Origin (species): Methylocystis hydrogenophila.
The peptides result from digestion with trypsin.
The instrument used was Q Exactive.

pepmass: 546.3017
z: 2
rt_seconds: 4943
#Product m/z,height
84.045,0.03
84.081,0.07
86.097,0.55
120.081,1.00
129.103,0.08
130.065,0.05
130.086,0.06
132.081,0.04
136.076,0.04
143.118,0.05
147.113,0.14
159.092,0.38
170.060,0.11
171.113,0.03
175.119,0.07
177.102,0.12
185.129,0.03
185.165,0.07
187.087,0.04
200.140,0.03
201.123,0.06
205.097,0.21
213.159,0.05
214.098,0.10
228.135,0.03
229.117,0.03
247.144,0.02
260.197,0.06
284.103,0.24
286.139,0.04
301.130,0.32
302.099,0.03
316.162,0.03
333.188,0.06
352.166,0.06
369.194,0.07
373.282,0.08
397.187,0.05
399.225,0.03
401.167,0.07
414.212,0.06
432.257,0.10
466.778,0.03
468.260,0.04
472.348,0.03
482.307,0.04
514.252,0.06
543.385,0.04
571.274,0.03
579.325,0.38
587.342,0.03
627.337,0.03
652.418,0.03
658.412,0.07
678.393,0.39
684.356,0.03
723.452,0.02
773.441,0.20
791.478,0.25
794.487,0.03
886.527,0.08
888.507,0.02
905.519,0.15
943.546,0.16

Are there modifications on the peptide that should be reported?
No, none.

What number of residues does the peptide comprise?
9 residues long.

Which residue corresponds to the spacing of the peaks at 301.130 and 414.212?
Gap of 113.082 observed, consistent with residue mass 113.084 for leucine or isoleucine (L/I).

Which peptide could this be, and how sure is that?
  WNIVFVSAR: 0.99

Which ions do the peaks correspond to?
y1 +R = 175.119, y3 +SA = 333.188, y4 +V = 432.257, y5 +F = 579.325, y6 +V = 678.393, y7 +I = 791.478, y8 +N = 905.519, b2 +WN = 301.130, b3 +I = 414.212, y3-NH3 = 316.162, b2-NH3 = 284.103, b3-NH3 = 397.187, internal IV-CO = 185.165, internal NI-CO = 200.140, internal IV = 213.159, internal NI = 228.135, internal VF = 247.144, L/I immonium = 86.097, F immonium = 120.081, W immonium = 159.092

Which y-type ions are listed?
y1, y3, y4, y5, y6, y7 and y8.

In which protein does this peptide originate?
TlpA family protein disulfide reductase (F7D13_15530, A0ABX6EKR2, Methylocystis rosea), residues 96 to 104 (not unique: other genes encoding it, 1).

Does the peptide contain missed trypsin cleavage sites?
Zero.